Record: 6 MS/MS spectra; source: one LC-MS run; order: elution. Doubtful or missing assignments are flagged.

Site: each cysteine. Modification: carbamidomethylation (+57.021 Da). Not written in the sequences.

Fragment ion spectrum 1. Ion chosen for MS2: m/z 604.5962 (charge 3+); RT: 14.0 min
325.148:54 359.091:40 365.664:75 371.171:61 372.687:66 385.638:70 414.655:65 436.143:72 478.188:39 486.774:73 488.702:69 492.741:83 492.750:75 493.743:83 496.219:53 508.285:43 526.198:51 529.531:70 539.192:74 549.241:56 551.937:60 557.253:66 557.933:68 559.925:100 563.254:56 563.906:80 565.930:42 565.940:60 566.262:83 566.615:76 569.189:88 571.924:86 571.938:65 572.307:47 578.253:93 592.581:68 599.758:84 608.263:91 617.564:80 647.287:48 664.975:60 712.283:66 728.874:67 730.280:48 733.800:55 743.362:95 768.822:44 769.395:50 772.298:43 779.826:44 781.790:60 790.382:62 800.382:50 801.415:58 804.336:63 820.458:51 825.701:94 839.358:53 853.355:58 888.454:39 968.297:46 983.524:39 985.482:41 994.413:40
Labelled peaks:
m/z 743.362: y(7)+
m/z 800.382: y(8)+ +G
m/z 492.741: y(10)++ +PS
m/z 647.287: b(6)+
m/z 414.655: b(7)++ +T(+79.97)
m/z 365.664: b(7)-H3PO4++
m/z 526.198: b(10)-H2O++
m/z 563.254: b(12)-H3PO4++
m/z 571.938: precursor-H3PO4+++
ID: HPSHSTT(+79.97)PSGPGDEVAR
Certainty: weak
Lower-ranked matches: HPS(+79.97)HSTTPSGPGDEVAR, very weak; HPSHS(+79.97)TTPSGPGDEVAR, very weak; HPSHST(+79.97)TPSGPGDEVAR, very weak
The doubt is over which residue is modified.

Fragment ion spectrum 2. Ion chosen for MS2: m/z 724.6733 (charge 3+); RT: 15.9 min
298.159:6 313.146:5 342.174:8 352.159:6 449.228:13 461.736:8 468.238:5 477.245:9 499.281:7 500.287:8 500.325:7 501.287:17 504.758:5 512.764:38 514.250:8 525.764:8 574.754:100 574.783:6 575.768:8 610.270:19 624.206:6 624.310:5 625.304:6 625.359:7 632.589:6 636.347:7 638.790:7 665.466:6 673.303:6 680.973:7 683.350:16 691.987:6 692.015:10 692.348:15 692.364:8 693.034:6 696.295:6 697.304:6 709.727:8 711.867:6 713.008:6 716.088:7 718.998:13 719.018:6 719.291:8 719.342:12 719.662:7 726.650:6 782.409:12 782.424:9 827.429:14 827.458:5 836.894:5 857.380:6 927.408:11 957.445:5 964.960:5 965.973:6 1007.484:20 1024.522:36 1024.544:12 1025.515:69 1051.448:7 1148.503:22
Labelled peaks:
m/z 500.287: y(5)+
m/z 827.429: y(8)+ +PTE
m/z 1051.448: y(10)+ +GS(+79.97)
m/z 1148.503: y(11)+ +P
m/z 574.754: y(11)++
m/z 610.270: y(12)++ +A
m/z 638.790: y(13)++ +G
m/z 683.350: b(6)+
m/z 342.174: b(6)++
m/z 477.245: b(9)++ +VNG
m/z 1024.522: b(10)+ +A
m/z 512.764: b(10)++
m/z 673.303: b(13)++ +PGS(+79.97)
m/z 525.764: y(11)-H3PO4++
m/z 468.238: b(9)-H2O++
m/z 1007.484: b(10)-NH3+
m/z 624.310: b(13)-H3PO4++
m/z 692.015: precursor-H3PO4+++
m/z 718.998: precursor-NH3+++
m/z 692.348: precursor-H3PO4+++ iso1
ID: NQKPSQVNGAPGS(+79.97)PTEPAGQK
Certainty: strong

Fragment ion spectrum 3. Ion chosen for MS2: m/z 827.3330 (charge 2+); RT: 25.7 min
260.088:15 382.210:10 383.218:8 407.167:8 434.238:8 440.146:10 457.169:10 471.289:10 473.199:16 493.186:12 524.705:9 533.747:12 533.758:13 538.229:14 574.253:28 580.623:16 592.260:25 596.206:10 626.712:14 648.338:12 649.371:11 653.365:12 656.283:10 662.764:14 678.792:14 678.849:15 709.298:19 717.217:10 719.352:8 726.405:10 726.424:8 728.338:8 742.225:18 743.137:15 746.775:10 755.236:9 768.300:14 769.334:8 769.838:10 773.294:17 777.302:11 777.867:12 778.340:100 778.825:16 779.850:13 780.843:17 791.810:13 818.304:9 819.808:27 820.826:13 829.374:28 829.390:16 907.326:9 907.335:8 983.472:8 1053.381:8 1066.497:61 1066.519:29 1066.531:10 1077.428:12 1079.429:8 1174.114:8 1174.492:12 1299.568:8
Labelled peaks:
m/z 434.238: y(4)+
m/z 907.326: y(7)+ +Y(+79.97)DD
m/z 1077.428: y(9)+ +GI
m/z 1174.492: y(10)+ +P
m/z 791.810: y(13)++ +QLS(+79.97)
m/z 678.792: y(12)-H3PO4++
m/z 382.210: b(4)-H3PO4+
m/z 649.371: b(7)-H3PO4+
m/z 778.340: precursor-H3PO4++
ID: AQLS(+79.97)PGIY(+79.97)DDTSAR
Certainty: strong

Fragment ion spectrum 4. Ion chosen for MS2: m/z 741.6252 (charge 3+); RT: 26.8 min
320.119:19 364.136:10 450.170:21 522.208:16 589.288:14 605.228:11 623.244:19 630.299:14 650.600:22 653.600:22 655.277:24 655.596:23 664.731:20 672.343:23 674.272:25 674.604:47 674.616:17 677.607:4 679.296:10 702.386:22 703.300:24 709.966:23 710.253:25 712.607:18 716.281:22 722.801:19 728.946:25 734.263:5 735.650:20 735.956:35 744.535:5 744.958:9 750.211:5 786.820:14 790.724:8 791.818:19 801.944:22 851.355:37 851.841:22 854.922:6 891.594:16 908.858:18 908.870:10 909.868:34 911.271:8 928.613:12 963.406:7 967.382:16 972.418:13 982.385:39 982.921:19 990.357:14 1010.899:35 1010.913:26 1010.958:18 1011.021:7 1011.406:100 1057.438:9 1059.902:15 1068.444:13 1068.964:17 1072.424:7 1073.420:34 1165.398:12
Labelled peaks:
m/z 1072.424: y(6)+
m/z 786.820: y(10)++
m/z 851.355: y(11)++ +E
m/z 908.858: y(12)++ +D
m/z 982.385: y(13)++ +F
m/z 1010.899: y(14)++ +G
m/z 674.272: y(14)+++
m/z 990.357: b(14)++
m/z 1059.902: y(15)-NH3++
m/z 735.956: precursor-NH3+++
m/z 674.604: y(14)+++ iso1
ID: SDGFDEESQRY(+79.97)Y(+79.97)WRPK
Certainty: strong

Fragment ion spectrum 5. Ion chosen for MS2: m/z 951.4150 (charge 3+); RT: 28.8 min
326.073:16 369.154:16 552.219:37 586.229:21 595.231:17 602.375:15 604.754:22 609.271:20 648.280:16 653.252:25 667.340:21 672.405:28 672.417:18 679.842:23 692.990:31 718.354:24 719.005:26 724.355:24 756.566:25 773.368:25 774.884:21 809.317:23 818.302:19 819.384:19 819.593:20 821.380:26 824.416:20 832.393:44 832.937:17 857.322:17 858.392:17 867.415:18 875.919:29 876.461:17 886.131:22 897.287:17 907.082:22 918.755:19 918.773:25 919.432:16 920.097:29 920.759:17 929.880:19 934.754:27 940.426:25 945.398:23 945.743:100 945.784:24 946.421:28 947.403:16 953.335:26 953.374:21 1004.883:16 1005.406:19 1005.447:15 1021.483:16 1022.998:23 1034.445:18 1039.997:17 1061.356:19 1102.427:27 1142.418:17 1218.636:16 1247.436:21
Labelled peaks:
m/z 609.271: y(5)+
m/z 1102.427: y(10)+
m/z 595.231: y(11)++ +S
m/z 672.405: b(6)+
m/z 1218.636: b(12)+
m/z 667.340: b(13)++ +D
m/z 724.355: b(15)++ +GG
m/z 774.884: b(16)++ +T
m/z 832.393: b(17)++ +D
m/z 875.919: b(18)++ +S
m/z 586.229: y(11)-H2O++
m/z 918.755: precursor-H3PO4+++
m/z 945.398: precursor-H2O+++
m/z 945.743: precursor-NH3+++
ID: KVPYLASSPSTSDGGTDSPGTAS(+79.97)PS(+79.97)PTK
Certainty: moderate
Lower-ranked matches: KVPYLASSPSTSDGGTDSPGT(+79.97)ASPS(+79.97)PTK, very weak; KVPYLASSPSTSDGGTDSPGTAS(+79.97)PSPT(+79.97)K, very weak
The doubt is over which residue is modified.

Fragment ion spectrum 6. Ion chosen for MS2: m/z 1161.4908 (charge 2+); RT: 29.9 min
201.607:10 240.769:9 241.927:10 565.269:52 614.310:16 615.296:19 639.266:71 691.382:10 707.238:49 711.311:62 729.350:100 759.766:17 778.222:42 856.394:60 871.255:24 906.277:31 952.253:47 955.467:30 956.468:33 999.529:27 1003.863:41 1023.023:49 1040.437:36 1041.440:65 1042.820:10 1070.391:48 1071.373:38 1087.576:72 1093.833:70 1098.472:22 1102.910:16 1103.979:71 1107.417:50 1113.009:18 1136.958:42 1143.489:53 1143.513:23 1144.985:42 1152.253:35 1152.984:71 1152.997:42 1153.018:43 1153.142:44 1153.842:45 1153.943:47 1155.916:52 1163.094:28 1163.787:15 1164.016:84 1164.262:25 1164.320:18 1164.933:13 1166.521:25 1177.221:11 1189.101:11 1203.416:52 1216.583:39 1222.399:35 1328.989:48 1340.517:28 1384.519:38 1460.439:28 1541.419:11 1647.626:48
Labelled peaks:
m/z 614.310: y(5)+
m/z 856.394: y(7)+ +QN
m/z 955.467: y(8)+ +V
m/z 1216.583: y(10)+ +NF
m/z 906.277: b(8)+
m/z 711.311: y(6)-NH3+
m/z 1203.416: b(11)-NH3+
m/z 1152.984: precursor-NH3++
m/z 956.468: y(8)+ iso1
ID: QDSSTGSY(+79.97)SINFVQNPNNNR
Certainty: moderate

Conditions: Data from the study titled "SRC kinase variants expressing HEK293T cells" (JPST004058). Sample source (organism): Homo sapiens. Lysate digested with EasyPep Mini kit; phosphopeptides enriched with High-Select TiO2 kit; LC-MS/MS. Sample conditions: strain: HEK293T; material: cell lysate; extract: TiO2 phosphopeptide enrichment. Digestion protease: trypsin.